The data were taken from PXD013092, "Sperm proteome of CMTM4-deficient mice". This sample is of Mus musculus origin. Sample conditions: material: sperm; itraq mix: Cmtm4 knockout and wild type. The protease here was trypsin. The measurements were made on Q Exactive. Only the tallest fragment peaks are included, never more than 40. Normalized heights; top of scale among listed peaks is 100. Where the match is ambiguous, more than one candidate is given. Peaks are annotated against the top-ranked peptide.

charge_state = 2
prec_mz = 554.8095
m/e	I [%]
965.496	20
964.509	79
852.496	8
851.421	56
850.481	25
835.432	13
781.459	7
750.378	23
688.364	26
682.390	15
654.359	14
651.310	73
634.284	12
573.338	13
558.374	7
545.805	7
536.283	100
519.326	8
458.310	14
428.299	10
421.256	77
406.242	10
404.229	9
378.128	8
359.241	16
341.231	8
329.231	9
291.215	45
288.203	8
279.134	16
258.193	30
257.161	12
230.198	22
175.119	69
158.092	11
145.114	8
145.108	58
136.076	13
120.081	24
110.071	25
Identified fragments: 175.12 = y1 +R; 421.26 = y3 +FV; 536.28 = y4 +D; 651.31 = y5 +N(+0.98); 750.38 = y6 +V; 851.42 = y7 +T; 258.19 = b1 +(+144.10)-L; 359.24 = b2 +T; 458.31 = b3 +V; 573.34 = b4 +N(+0.98); 688.36 = b5 +D; 835.43 = b6 +F; 158.09 = y1-NH3; 257.16 = y2-NH3; 404.23 = y3-NH3; 634.28 = y5-NH3; 341.23 = b2-H2O; 230.20 = a1; 545.81 = precursor-H2O++; 378.13 = internal-N(+0.98)DF; 120.08 = imm. F; 145.11 = cleaved tag
Shortlist:
1. (+144.10)-LTVN(+0.98)DFVR (confidence 99%)
Mods: an iTRAQ 4-plex tag on the N-terminus and deamidation on N4; Theoretical neutral mass: 1107.6046 Da; Explained intensity: 67%; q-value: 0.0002; Measured neutral mass: 1107.604 Da; Residues the ladder does not order: none